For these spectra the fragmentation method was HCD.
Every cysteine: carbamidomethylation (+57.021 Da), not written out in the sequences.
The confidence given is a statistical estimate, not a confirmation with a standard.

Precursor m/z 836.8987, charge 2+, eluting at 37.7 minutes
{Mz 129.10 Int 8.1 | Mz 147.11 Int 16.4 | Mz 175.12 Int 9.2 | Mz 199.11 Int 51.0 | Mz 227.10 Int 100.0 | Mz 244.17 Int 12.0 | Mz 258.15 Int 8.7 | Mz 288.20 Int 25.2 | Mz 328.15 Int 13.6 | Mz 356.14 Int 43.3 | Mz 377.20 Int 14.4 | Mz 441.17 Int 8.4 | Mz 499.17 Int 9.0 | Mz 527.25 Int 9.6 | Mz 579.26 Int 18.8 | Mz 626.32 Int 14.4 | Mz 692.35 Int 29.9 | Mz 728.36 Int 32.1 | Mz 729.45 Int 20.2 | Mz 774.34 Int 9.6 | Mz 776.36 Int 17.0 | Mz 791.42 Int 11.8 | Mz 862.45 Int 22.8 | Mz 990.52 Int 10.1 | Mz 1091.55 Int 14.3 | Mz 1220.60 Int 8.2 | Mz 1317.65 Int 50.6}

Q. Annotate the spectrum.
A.
- 147.11: y1 +K
- 377.20: y3 +TE
- 579.26: y5 +SD
- 692.35: y6 +L
- 791.42: y7 +V
- 862.45: y8 +A
- 990.52: y9 +Q
- 1091.55: y10 +T
- 1220.60: y11 +E
- 1317.65: y12 +P
- 227.10: b2 +PE
- 356.14: b3 +E
- 129.10: y1-H2O
- 258.15: y2-H2O
- 199.11: a2
- 328.15: a3
- 527.25: internal-PETQA
- 626.32: internal-PETQAV

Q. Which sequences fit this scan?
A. PEEPETQAVLSDTEK, high, 99%